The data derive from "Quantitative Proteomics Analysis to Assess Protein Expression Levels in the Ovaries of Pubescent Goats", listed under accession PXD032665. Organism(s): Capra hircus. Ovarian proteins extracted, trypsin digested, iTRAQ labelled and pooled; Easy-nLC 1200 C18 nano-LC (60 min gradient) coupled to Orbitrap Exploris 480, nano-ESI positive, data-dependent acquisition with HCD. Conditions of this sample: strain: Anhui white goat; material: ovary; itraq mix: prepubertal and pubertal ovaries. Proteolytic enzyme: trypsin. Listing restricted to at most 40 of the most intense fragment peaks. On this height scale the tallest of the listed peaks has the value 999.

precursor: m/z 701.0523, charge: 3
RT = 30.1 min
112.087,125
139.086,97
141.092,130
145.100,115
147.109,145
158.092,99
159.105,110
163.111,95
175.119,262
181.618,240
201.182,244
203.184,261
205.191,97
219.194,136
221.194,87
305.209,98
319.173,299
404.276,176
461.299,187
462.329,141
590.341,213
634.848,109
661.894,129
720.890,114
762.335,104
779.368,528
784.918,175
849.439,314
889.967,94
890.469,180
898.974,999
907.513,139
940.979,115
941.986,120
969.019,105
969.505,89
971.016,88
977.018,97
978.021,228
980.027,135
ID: [+304.2054]-VE[+57.0215]QATK[+304.2054]PSFESGR
Chance of being right: 0.40
Runners-up: none
Assignments:
mz,ion
175.119,y1
319.173,y3
779.368,y7
849.439,y12++
404.276,b1
590.341,b2
661.894,b6++
158.092,y1-NH3
762.335,y7-NH3
112.087,imm. R-NH3